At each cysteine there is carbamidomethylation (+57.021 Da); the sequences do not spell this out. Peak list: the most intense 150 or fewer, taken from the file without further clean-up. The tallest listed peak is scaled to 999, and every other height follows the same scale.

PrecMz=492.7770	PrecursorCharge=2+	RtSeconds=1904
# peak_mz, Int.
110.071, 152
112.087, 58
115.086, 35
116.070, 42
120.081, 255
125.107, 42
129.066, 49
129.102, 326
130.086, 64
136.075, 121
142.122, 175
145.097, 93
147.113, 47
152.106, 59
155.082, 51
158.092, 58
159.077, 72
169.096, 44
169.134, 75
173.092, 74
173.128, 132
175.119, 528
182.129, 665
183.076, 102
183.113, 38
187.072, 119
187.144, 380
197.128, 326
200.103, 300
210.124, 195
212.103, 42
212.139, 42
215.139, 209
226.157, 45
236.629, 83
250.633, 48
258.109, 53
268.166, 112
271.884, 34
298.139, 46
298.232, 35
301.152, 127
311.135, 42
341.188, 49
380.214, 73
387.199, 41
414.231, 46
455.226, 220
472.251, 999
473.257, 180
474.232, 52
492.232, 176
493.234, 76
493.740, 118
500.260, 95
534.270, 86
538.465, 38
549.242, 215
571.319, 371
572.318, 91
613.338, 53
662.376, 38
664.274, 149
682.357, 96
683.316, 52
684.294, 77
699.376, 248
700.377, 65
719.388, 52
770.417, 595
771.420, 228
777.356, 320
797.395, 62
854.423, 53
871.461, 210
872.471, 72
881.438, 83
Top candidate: LTAQVPAER
P(correct): 99%
PTMs: none | Bond coverage: 6 of 8 | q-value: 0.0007 | Species: Cupriavidus metallidurans | Order not shown by the fragments: P6-E8
What each peak is:
imm. R-NH3	112.087
internal-TA-CO	145.097
internal-TA-H2O	155.082
y1-NH3	158.092
internal-PA	169.096
internal-TA	173.092
y1	175.119
a2	187.144
b2-H2O	197.128
internal-AQ	200.103
b2	215.139
y4++	236.629
b3-H2O	268.166
internal-PAE	298.139
internal-TAQ	301.152
y6-H2O++	341.188
b4	414.231
y4-NH3	455.226
y4	472.251
y4 iso1	473.257
y5	571.319
y5 iso1	572.318
y6-NH3	682.357
y6	699.376
y6 iso1	700.377
y7	770.417
y7 iso1	771.420
y8	871.461
y8 iso1	872.471

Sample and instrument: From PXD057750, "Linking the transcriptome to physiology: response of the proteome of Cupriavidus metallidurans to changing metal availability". Material from Cupriavidus metallidurans CH34 was analysed. Sample details: medium: Tris-buffered mineral salt medium with sodium gluconate. Cleaved with trypsin. Recorded with HCD fragmentation (instrument: Orbitrap Exploris 480).